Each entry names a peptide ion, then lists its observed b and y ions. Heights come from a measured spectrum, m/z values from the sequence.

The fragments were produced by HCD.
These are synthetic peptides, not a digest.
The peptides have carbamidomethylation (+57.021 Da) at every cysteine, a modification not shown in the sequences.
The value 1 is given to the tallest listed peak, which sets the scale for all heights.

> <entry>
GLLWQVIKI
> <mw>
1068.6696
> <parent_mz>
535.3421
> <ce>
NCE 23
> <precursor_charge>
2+
132.102|0.16 = y1
171.113|0.35 = b2
260.197|0.80 = y2
284.197|0.35 = b3
373.281|0.14 = y3
393.747|0.10 = y6^2
450.289|0.50 = y7^2
469.795|0.14 = b8^2
470.276|0.17 = b4
472.349|0.14 = y4
506.831|0.03 = y8^2
598.335|0.09 = b5
600.408|0.40 = y5
697.403|0.33 = b6
786.487|1.00 = y6
810.487|0.78 = b7
899.571|0.57 = y7
938.582|0.08 = b8

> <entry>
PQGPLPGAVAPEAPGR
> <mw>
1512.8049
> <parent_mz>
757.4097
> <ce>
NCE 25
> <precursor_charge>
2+
226.119|0.35 = b2
283.140|0.17 = b3
329.193|0.14 = y3
400.230|0.19 = y4
493.277|0.45 = b5
511.275|0.25 = y11^2
590.330|0.03 = b6
626.326|0.31 = y6
644.854|0.36 = y14^2
697.363|0.20 = y7
708.883|0.11 = y15^2
718.388|0.09 = b8
796.431|0.14 = y8
817.457|0.13 = b9
867.468|0.05 = y9
888.494|0.21 = b10
924.490|0.06 = y10
1021.543|1.00 = y11
1114.589|0.12 = b12
1185.626|0.09 = b13
1231.679|0.13 = y13
1288.701|0.41 = y14

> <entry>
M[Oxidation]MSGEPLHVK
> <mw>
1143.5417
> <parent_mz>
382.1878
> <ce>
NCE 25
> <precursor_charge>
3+
147.113|0.15 = y1
192.124|0.07 = y3^2
246.181|0.16 = y2
279.083|0.18 = b2
297.192|0.59 = y5^2
366.115|0.05 = b3
383.240|0.43 = y3
390.224|0.06 = y7^2
423.137|0.17 = b4
433.740|0.23 = y8^2
450.191|0.02 = b8^2
496.324|0.19 = y4
499.260|0.12 = y9^2
552.179|0.23 = b5
593.377|1.00 = y5
649.232|0.03 = b6
722.420|0.05 = y6
762.316|0.02 = b7
779.441|0.14 = y7
866.473|0.06 = y8

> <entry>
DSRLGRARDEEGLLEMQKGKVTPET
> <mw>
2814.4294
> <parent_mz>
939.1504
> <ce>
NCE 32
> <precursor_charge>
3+
249.108|0.07 = y2
346.161|1.00 = y3
359.167|0.07 = b3
447.209|0.32 = y4
456.760|0.19 = b8^2
514.273|0.30 = b9^2
643.316|0.07 = b11^2
728.369|0.04 = b13^2
731.393|0.07 = y7
784.911|0.04 = b14^2
849.432|0.12 = b15^2
914.952|0.07 = b16^2
978.981|0.12 = b17^2
1043.029|0.07 = b18^2
1071.540|0.08 = b19^2
1118.587|0.06 = y10

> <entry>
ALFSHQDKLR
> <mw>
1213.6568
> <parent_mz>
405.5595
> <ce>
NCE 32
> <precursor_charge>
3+
175.119|0.38 = y1
185.128|0.17 = b2
288.203|0.09 = y2
330.195|0.02 = y5^2
398.725|1.00 = y6^2
416.298|0.32 = y3
442.241|0.67 = y7^2
515.775|0.65 = y8^2
531.325|0.30 = y4
572.317|0.09 = y9^2
659.383|0.69 = y5
796.442|0.16 = y6
883.474|0.11 = y7

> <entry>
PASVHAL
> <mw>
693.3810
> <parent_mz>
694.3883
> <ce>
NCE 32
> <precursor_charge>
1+
169.097|0.08 = b2
203.139|0.02 = y2
256.129|0.27 = b3
340.198|1.00 = y3
355.198|0.16 = b4
439.266|0.06 = y4
492.257|0.65 = b5
526.298|0.10 = y5
563.294|0.49 = b6
597.336|0.03 = y6

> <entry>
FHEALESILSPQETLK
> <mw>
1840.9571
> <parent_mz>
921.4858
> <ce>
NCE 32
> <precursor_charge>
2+
147.113|0.06 = y1
260.197|0.04 = y2
285.135|1.00 = b2
361.245|0.10 = y3
414.177|0.62 = b3
485.214|0.31 = b4
490.287|0.07 = y4
598.298|0.22 = b5
618.346|0.02 = y5
715.398|0.65 = y6
727.341|0.18 = b6
802.430|0.41 = y7
814.373|0.12 = b7
847.952|0.10 = y15^2
915.515|0.29 = y8
927.457|0.10 = b8
1028.599|0.11 = y9
1040.541|0.09 = b9
1115.631|0.28 = y10
1127.573|0.08 = b10
1244.673|0.24 = y11
1357.757|0.16 = y12
1428.794|0.18 = y13
1557.837|0.23 = y14

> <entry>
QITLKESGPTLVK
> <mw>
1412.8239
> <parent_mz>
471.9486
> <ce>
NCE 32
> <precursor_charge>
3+
147.113|1.00 = y1
242.150|0.13 = b2
246.181|0.28 = y2
279.186|0.33 = y5^2
307.697|0.05 = y6^2
343.198|0.04 = b3
359.265|0.16 = y3
479.782|0.54 = y9^2
536.324|0.17 = y10^2
557.366|0.38 = y5
586.848|0.40 = y11^2
614.387|0.37 = y6
701.419|0.76 = y7
830.462|0.65 = y8
958.557|0.25 = y9

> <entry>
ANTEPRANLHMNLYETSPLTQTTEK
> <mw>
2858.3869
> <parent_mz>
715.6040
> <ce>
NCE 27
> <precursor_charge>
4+
459.251|1.00 = y8^2
502.767|0.11 = y9^2
675.323|0.22 = b12^2
707.357|0.78 = y6
731.865|0.44 = b13^2
813.396|0.33 = b14^2
820.441|0.22 = y7
877.918|0.44 = b15^2
878.427|0.56 = y15^2
917.494|0.78 = y8
928.441|0.22 = b16^2
971.957|0.22 = b17^2

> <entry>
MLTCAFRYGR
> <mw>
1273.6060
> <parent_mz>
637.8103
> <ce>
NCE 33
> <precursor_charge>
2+
175.119|0.92 = y1
232.140|0.18 = y2
245.132|0.93 = b2
346.180|0.32 = b3
385.209|0.12 = y6^2
395.204|0.85 = y3
465.224|0.22 = y7^2
515.748|0.69 = y8^2
572.290|1.00 = y9^2
698.373|0.14 = y5
769.410|0.08 = y6
880.417|0.22 = b7
929.441|0.12 = y7
1030.489|0.32 = y8
1043.480|0.07 = b8
1100.502|0.29 = b9
1143.573|0.07 = y9

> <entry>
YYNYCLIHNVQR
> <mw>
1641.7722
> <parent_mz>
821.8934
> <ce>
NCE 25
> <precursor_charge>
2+
175.119|0.16 = y1
303.178|0.17 = y2
327.134|0.15 = b2
402.246|0.13 = y3
441.177|0.33 = b3
516.289|0.48 = y4
520.277|0.07 = y8^2
601.809|0.24 = y9^2
604.240|0.07 = b4
621.274|0.05 = b9^2
653.348|1.00 = y5
658.830|0.82 = y10^2
740.362|0.31 = y11^2
764.271|0.08 = b5
766.432|0.43 = y6
877.355|0.10 = b6
879.516|0.28 = y7
990.439|0.09 = b7
1039.547|0.56 = y8
1127.498|0.22 = b8
1202.610|0.27 = y9
1241.541|0.07 = b9
1316.653|0.29 = y10
1340.609|0.05 = b10
1468.668|0.09 = b11